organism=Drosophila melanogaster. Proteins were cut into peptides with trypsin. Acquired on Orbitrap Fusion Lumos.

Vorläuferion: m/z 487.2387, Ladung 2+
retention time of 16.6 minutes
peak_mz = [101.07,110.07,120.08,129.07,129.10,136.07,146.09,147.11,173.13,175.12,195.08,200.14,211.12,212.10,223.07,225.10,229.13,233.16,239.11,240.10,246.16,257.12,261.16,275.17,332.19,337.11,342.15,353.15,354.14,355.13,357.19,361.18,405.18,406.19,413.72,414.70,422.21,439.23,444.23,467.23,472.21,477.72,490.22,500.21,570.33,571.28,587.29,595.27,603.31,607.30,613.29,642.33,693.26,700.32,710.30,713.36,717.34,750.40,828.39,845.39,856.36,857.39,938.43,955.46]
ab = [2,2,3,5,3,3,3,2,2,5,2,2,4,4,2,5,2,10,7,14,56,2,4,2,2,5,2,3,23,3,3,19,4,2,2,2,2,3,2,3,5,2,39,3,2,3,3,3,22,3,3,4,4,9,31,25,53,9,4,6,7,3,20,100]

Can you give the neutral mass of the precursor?
972.463 Da, calculated as (m/z − 1.00728) × 2.

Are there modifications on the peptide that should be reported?
No modification to report.

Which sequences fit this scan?
QQNLEDAR
Certainty: secure

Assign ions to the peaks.
175.12 y1; 246.16 y2; 361.18 y3; 490.22 y4; 603.31 y5; 717.34 y6; 257.12 b2; 613.29 b5; 472.21 y4-18; 700.32 y6-17; 828.39 y7-17; 414.70 y7-17^2+; 239.11 b2-18; 240.10 b2-17; 353.15 b3-18; 354.14 b3-17; 467.23 b4-17; 710.30 b6-18; 101.07 a1; 229.13 a2

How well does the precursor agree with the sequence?
Against the calculated m/z of 487.2385, the error is +0.4 ppm.

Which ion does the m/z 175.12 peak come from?
That peak, m/z 175.12, is y1: the last residue (R), charge 1+.

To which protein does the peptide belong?
Asparagine--tRNA ligase, cytoplasmic (AsnRS, Q9V434), residues 102 to 109.